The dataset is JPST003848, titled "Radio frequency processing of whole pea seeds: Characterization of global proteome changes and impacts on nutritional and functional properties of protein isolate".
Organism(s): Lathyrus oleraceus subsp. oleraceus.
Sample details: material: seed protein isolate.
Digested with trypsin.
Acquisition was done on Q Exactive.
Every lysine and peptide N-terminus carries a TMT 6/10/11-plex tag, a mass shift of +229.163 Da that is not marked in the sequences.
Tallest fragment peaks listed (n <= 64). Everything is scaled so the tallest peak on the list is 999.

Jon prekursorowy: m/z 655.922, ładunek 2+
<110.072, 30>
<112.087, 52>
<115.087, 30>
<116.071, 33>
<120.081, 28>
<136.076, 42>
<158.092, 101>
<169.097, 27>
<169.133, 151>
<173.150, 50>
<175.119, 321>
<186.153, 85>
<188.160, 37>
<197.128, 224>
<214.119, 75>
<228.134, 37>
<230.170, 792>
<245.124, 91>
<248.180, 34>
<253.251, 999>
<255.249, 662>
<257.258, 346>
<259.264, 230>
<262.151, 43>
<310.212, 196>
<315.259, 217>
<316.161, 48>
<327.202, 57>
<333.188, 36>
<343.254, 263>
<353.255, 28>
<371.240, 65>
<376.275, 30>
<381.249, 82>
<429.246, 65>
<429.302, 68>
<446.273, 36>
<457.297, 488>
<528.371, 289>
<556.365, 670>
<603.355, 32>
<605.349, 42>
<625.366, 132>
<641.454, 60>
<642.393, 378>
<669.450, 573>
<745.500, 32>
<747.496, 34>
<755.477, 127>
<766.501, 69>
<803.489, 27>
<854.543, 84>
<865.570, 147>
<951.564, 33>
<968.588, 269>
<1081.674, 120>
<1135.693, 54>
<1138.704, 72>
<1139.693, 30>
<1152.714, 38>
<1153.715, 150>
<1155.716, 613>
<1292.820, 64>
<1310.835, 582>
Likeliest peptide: LNVIPVLASR
Est. probability: 0.99
Modified residues: only the fixed ones
Elemental formula: C57[13C]4H108N15[15N]O15
Monoisotopic mass: 1309.8285 Da
Cleavages seen: 9 of 9
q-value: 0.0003
Source protein: Sucrose-phosphate synthase (KIW84_041248, A0A9D4X7K4)
Location: 959-968
Neutral mass: 1309.829 Da
Peak labels: 175.12 is y1, 262.15 is y2, 333.19 is y3, 446.27 is y4, 642.39 is y6, 755.48 is y7, 854.54 is y8, 968.59 is y9, 343.25 is b1, 457.30 is b2, 556.37 is b3, 669.45 is b4, 766.50 is b5, 865.57 is b6, 158.09 is y1-NH3, 245.12 is y2-NH3, 316.16 is y3-NH3, 429.25 is y4-NH3, 625.37 is y6-NH3, 951.56 is y9-NH3, 315.26 is a1, 429.30 is a2, 528.37 is a3, 641.45 is a4, 1310.84 is precursor, 169.13 is internal PV-CO, 197.13 is internal PV, 214.12 is internal NV, 310.21 is internal VIP, 327.20 is internal NVI, 381.25 is internal PVLA, 112.09 is Imm-R-NH3, 230.17 is tag ion